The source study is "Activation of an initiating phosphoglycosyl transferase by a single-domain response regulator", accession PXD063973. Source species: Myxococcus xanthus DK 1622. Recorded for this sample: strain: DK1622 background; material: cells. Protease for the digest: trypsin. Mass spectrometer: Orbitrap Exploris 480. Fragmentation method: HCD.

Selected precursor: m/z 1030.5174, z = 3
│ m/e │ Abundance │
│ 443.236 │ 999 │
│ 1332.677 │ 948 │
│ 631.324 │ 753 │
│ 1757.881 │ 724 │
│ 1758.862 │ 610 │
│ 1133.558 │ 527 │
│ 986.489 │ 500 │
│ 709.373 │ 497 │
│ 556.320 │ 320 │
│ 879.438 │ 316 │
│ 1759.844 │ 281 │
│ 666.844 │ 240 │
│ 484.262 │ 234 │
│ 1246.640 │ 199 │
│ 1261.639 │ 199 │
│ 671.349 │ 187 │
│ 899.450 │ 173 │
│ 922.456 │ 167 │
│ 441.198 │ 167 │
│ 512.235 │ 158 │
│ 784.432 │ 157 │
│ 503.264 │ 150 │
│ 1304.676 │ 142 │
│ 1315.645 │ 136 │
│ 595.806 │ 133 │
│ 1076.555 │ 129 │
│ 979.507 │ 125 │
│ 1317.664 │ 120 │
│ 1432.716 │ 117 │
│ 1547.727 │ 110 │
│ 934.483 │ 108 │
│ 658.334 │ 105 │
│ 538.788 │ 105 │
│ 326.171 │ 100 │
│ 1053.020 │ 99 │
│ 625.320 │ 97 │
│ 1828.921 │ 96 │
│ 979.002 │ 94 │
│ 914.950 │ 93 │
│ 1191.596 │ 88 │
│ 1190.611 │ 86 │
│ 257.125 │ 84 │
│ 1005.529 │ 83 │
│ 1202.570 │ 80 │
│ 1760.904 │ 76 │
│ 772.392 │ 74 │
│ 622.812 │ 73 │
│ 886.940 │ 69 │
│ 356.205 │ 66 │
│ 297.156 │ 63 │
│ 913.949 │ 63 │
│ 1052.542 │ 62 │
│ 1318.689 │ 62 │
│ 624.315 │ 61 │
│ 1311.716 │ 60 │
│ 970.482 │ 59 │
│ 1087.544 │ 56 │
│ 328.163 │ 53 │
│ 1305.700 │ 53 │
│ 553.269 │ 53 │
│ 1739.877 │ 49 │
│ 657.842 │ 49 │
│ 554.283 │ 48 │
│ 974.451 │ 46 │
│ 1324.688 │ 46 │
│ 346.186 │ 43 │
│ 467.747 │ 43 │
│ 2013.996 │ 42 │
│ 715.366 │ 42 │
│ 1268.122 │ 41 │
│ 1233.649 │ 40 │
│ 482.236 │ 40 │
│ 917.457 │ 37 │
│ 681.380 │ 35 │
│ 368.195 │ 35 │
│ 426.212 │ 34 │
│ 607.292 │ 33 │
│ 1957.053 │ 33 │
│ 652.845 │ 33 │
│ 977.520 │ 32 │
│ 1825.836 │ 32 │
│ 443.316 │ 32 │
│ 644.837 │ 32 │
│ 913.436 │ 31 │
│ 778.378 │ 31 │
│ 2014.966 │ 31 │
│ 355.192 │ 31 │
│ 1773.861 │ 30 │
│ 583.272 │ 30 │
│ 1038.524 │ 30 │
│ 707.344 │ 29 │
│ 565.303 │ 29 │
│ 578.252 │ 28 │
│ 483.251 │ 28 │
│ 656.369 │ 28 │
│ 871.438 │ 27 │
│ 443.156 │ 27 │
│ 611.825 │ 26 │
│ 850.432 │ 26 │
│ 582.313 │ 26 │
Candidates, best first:
* RAQQPQPQAANAAPLDDALFSDLDLPGNR - 99%
Formula: C132H209N41O45
Calculated monoisotopic mass: 3088.5326 Da
Precursor error: -0.7 ppm
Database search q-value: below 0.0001
Precursor neutral mass: 3088.530 Da
Peak labels: 346.19 -> y3, 443.24 -> y4, 556.32 -> y5, 671.35 -> y6, 784.43 -> y7, 899.45 -> y8, 986.49 -> y9, 1133.56 -> y10, 1246.64 -> y11, 1317.66 -> y12, 1432.72 -> y13, 1547.73 -> y14, 1757.88 -> y16, 879.44 -> y16^2+, 1828.92 -> y17, 914.95 -> y17^2+, 2014.00 -> y19, 356.21 -> b3, 484.26 -> b4, 709.37 -> b6, 355.19 -> b6^2+, 934.48 -> b8, 467.75 -> b8^2+, 1005.53 -> b9, 503.26 -> b9^2+, 1076.56 -> b10, 538.79 -> b10^2+, 1190.61 -> b11, 595.81 -> b11^2+, 1261.64 -> b12, 631.32 -> b12^2+, 1332.68 -> b13, 666.84 -> b13^2+, 715.37 -> b14^2+, 886.94 -> b17^2+, 922.46 -> b18^2+, 979.00 -> b19^2+, 1052.54 -> b20^2+, 426.21 -> y4-NH3, 1739.88 -> y16-H2O, 917.46 -> b8-NH3, 622.81 -> b12-NH3^2+, 1315.65 -> b13-NH3, 657.84 -> b13-H2O^2+, 658.33 -> b13-NH3^2+, 913.44 -> b18-H2O^2+, 913.95 -> b18-NH3^2+, 970.48 -> b19-NH3^2+, 1087.54 -> b21-NH3^2+, 681.38 -> a6, 1233.65 -> a12, 1304.68 -> a13, 257.13 -> internal-QQ, 297.16 -> internal-PQA, 326.17 -> internal-PLD, 328.16 -> internal-AQQ, 368.20 -> internal-PQAA, 441.20 -> internal-PLDD, 482.24 -> internal-QQPQ, 512.24 -> internal-PLDDA, 553.27 -> internal-PQAANA, 625.32 -> internal-PLDDAL, 979.51 -> b19^2+ 13C